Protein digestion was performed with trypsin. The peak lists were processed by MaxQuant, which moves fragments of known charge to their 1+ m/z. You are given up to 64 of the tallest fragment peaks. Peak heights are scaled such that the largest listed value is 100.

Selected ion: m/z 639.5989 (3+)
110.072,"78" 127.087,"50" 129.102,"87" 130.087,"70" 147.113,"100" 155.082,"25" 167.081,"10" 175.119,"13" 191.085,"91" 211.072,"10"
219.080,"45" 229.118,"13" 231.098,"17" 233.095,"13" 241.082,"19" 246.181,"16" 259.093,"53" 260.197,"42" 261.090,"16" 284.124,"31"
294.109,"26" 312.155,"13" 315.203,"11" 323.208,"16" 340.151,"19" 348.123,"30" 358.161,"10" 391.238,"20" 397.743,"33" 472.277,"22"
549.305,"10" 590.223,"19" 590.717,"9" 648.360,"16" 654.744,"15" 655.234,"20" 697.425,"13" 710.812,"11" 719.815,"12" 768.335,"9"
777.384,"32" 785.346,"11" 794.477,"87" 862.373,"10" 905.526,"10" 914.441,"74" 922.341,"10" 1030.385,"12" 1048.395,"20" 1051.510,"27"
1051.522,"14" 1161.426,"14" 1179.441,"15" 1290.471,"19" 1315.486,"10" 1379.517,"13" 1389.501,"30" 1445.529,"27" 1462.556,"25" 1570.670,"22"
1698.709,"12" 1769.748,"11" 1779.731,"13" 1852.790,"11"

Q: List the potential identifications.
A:
* M[Oxidation]AEMEEEHHEQEMLK 99%

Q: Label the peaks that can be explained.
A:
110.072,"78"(imm(H)) 127.087,"50"(?) 129.102,"87"(y1-H2O) 130.087,"70"(y1-NH3) 147.113,"100"(y1) 155.082,"25"(b2-CH4SO) 167.081,"10"(?) 175.119,"13"(?) 191.085,"91"(a2) 211.072,"10"(?)
219.080,"45"(b2) 229.118,"13"(?) 231.098,"17"(int. EE-CO) 233.095,"13"(int. EM-CO) 241.082,"19"(int. EE-H2O) 246.181,"16"(?) 259.093,"53"(int. EE) 260.197,"42"(y2) 261.090,"16"(int. EM) 284.124,"31"(b3-CH4SO)
294.109,"26"(?) 312.155,"13"(?) 315.203,"11"(?) 323.208,"16"(?) 340.151,"19"(?) 348.123,"30"(b3) 358.161,"10"(?) 391.238,"20"(y3) 397.743,"33"(?) 472.277,"22"(?)
549.305,"10"(?) 590.223,"19"(?) 590.717,"9"(?) 648.360,"16"(?) 654.744,"15"(?) 655.234,"20"(?) 697.425,"13"(?) 710.812,"11"(y11-H2O^2) 719.815,"12"(y11^2) 768.335,"9"(?)
777.384,"32"(y6) 785.346,"11"(?) 794.477,"87"(?) 862.373,"10"(?) 905.526,"10"(?) 914.441,"74"(y7) 922.341,"10"(?) 1030.385,"12"(?) 1048.395,"20"(?) 1051.510,"27"(?)
1051.522,"14"(?) 1161.426,"14"(?) 1179.441,"15"(?) 1290.471,"19"(?) 1315.486,"10"(?) 1379.517,"13"(?) 1389.501,"30"(?) 1445.529,"27"(?) 1462.556,"25"(b12-CH4SO) 1570.670,"22"(?)
1698.709,"12"(y13) 1769.748,"11"(y14) 1779.731,"13"(?) 1852.790,"11"(?)

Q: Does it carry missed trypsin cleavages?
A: No site was missed.

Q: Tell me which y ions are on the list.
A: y1, y2, y3, y6, y7, y11, y13 and y14.